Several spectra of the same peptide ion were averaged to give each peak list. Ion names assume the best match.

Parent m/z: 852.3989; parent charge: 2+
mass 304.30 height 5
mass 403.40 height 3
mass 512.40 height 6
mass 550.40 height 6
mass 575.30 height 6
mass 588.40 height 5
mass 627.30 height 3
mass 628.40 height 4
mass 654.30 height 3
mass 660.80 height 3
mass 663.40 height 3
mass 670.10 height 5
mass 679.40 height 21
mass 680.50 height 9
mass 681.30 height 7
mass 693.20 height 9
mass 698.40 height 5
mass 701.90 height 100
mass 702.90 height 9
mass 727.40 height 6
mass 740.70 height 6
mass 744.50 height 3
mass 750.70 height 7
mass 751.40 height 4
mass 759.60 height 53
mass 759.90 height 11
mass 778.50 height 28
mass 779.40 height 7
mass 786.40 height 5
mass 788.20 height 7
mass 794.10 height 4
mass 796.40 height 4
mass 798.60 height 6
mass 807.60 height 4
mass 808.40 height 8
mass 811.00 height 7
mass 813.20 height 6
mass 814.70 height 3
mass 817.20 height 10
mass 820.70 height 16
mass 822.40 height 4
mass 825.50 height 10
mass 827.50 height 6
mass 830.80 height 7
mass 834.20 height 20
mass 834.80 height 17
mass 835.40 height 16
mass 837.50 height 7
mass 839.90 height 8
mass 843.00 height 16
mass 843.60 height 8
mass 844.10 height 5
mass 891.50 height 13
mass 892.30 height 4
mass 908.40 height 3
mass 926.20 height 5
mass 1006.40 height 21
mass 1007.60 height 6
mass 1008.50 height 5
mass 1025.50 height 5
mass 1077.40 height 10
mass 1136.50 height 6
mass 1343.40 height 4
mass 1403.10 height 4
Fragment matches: y2 (304.30); y3 (403.40); y4 (550.40); y5 (679.40); y6 (778.50); y7 (891.50); y8 (1006.40); y9 (1077.40); y12++ (701.90); y13++ (759.60); b6 (627.30); b7 (698.40); b8 (813.20); b10 (1025.50); b8-NH3 (796.40); b9-H2O (908.40); b11-H2O (1136.50); p-H2O++ (843.60); y5 M+1 (680.50); y6 M+1 (779.40)
Proposed peptides:
1. SVDPNNADIVEM(+15.99)VER	0.99
Chemical formula: C69H114N20O28S
Monoisotopic mass: 1702.7832 Da
Species: Schizosaccharomyces pombe
Order not shown by the fragments: S1-V2, P4-N6, E14-R15

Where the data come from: Species sampled: Schizosaccharomyces pombe. Spectra were acquired by CID fragmentation. Fragments were measured at unit resolution, so match them within 0.5 m/z.